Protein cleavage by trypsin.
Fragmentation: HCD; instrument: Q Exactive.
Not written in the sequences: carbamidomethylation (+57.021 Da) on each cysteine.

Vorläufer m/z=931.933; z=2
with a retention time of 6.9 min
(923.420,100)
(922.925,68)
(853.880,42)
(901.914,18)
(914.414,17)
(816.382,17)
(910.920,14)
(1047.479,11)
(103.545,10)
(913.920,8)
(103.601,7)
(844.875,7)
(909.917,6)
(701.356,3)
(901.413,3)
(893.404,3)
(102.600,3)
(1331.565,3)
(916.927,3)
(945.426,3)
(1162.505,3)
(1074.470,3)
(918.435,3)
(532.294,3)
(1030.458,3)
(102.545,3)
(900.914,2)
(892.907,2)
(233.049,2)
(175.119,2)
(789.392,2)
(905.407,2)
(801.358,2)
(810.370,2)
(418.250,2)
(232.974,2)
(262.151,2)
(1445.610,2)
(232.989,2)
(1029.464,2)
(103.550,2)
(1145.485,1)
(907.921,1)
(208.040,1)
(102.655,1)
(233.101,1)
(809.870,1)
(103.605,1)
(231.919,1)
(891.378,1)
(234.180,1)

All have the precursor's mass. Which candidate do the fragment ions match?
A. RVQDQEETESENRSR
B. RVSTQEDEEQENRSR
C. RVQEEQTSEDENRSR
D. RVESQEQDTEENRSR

Candidate B. b and y ions with a match: 9 for A, 17 for B, 10 for C and 9 for D.

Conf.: 99%
Annotated peaks: 175.119 -> y1, 262.151 -> y2, 418.250 -> y3, 532.294 -> y4, 701.356 -> b6, 789.392 -> y6, 801.358 -> b13^2+, 816.382 -> b7, 844.875 -> b14^2+, 853.880 -> y14^2+, 901.413 -> y7-17, 918.435 -> y7, 922.925 -> precursor-18^2+, 923.420 -> precursor-17^2+, 945.426 -> b8, 1029.464 -> y8-18, 1030.458 -> y8-17, 1047.479 -> y8, 1074.470 -> b9, 1145.485 -> y9-17, 1162.505 -> y9, 1331.565 -> b11, 1445.610 -> b12